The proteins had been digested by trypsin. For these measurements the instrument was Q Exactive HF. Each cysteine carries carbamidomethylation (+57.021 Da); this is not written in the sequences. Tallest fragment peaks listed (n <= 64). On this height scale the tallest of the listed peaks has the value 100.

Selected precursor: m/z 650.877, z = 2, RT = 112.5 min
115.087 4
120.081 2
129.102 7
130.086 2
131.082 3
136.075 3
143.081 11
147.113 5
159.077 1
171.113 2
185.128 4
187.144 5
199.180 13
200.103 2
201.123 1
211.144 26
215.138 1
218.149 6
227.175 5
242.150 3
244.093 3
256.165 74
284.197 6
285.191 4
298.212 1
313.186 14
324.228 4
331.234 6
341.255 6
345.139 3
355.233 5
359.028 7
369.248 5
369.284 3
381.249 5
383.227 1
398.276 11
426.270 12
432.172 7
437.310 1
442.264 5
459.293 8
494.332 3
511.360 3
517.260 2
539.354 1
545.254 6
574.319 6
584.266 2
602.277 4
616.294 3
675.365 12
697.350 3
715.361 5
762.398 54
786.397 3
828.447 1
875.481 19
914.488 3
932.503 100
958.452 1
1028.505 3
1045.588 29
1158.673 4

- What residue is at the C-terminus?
  Residue: lysine (K).

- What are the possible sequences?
  AALLGISTDQIAK, confident

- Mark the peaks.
  115.09 = a2 | 129.10 = y1-H2O | 130.09 = y1-NH3 | 143.08 = b2 | 147.11 = y1 | 171.11 = internal-LG | 185.13 = internal-AL | 199.18 = internal-LL-CO | 201.12 = y2-NH3 | 218.15 = y2 | 227.18 = internal-LL | 242.15 = internal-QI | 244.09 = internal-DQ | 256.17 = b3 | 284.20 = internal-LLG | 298.21 = internal-ALL | 313.19 = internal-QIA | 331.23 = y3 | 341.26 = a4 | 345.14 = internal-TDQ | 355.23 = internal-ALLG | 369.25 = b4 | 398.28 = a5 | 426.27 = b5 | 432.17 = internal-STDQ | 442.26 = y4-NH3 | 459.29 = y4 | 511.36 = a6 | 539.35 = b6 | 574.32 = y5 | 675.37 = y6 | 762.40 = y7 | 875.48 = y8 | 914.49 = y9-H2O | 932.50 = y9 | 1045.59 = y10 | 1158.67 = y11

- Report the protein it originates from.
  Acriflavin resistance protein (NAMH_1438, B9L642, Nautilia profundicola), residues 808 to 820.